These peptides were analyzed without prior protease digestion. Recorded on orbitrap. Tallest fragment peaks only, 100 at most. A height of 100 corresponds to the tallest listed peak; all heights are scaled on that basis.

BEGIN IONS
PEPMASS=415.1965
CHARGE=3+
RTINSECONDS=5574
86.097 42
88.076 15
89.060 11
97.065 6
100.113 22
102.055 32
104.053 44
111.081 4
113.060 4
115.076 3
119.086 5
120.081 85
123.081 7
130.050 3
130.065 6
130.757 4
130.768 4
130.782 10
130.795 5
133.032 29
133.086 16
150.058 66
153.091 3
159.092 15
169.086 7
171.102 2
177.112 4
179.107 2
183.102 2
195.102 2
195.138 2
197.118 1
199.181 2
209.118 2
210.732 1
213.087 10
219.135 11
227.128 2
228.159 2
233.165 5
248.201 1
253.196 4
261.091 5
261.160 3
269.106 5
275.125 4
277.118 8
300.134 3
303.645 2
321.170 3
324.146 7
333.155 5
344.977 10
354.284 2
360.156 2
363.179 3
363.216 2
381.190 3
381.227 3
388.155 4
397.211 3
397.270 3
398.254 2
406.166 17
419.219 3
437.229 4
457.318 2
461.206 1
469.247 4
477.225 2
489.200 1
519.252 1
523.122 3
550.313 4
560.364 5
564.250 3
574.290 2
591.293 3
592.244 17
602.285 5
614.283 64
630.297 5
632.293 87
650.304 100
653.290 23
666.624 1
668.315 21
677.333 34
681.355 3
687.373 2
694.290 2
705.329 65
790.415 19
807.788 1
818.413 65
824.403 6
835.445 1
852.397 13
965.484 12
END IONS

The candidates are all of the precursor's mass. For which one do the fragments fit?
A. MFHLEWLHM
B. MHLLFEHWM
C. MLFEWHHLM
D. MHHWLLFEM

D, i.e. MHHWLLFEM.

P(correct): 99%
Identified fragments:
m/z 150.058: y1+
m/z 269.106: b2+
m/z 406.166: b3+
m/z 592.244: b4+
m/z 705.329: b5+
m/z 818.413: b6+
m/z 965.484: b7+
m/z 261.091: y2-H2O+
m/z 388.155: b3-H2O+
m/z 564.250: a4+
m/z 677.333: a5+
m/z 790.415: a6+
m/z 437.229: HWL internal
m/z 461.206: HHW internal
m/z 550.313: HWLL internal
m/z 574.290: HHWL internal
m/z 86.097: imm(L/I)
m/z 102.055: imm(E)
m/z 104.053: imm(M)
m/z 120.081: imm(F)
m/z 159.092: imm(W)